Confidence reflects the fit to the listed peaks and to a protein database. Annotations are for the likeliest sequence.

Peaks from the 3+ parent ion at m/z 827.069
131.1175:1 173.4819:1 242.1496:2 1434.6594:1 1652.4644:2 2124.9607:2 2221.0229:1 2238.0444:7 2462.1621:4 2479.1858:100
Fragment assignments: 242.1496 [b2], 1434.6594 [y12], 2124.9607 [y18], 2221.0229 [y19-NH3], 2238.0444 [y19], 2479.1858 [precursor]
Candidates, best first:
  LQLDNQYAVLENQKSSHSQYN - about even, 60%
Observed mass: 2478.185 Da

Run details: Sample from Homo sapiens. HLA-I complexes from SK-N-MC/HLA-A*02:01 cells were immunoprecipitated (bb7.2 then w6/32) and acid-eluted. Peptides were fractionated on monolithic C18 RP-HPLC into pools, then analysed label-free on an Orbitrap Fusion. Conditions of this sample: run type: fraction series; strain: SK-N-MC expressing HLA-A*02:01; material: cells; health: Ewing sarcoma; treatment: untreated; extract: HLA class I peptides (bb7.2 immunoprecipitation); fraction: 9. Keep in mind that nobody digested this sample with a protease before measuring it. For these measurements the instrument was Orbitrap Fusion.